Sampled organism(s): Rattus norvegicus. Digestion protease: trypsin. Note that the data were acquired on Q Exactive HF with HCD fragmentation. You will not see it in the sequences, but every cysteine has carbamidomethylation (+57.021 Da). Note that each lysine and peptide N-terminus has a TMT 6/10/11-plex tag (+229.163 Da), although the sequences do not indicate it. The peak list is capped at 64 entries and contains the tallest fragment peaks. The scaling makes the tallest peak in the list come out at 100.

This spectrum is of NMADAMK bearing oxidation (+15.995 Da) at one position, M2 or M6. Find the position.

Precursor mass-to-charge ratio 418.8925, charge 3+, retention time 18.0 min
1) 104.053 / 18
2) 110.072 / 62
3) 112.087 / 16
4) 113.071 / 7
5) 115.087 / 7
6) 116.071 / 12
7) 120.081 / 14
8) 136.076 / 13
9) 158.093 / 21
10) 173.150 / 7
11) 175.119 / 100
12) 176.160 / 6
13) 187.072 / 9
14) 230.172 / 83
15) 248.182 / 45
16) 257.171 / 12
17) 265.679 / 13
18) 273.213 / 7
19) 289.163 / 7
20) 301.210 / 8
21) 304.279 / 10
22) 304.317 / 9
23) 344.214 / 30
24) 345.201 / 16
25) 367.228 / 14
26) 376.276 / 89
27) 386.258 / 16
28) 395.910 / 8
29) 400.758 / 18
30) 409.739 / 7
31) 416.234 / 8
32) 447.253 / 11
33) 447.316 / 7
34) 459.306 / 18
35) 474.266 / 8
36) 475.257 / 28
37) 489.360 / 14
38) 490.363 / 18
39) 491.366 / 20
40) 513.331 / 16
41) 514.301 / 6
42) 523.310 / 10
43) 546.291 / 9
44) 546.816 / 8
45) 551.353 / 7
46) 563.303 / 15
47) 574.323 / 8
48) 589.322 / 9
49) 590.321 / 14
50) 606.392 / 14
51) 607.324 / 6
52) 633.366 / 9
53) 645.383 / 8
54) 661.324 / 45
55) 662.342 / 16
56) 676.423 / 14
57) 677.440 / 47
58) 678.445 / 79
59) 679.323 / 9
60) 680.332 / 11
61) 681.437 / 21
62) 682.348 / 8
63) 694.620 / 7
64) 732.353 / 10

There is a fit between b2 at 475.257, y2 at 523.310 and b4 at 661.324 and M6, and none between b2 at 475.257, y2 at 523.310 and b4 at 661.324 and M2. The modification resides on M6; written in full, NMADAM[Oxidation]K.

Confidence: 0.99
Interpreted peaks: 376.28 y1, 230.17 cleaved tag, 661.32 b4, 344.21 b1, 475.26 b2, 104.05 Imm-M, 447.25 a2, 523.31 y2, 732.35 b5, 546.29 b3, 289.16 y3-NH3++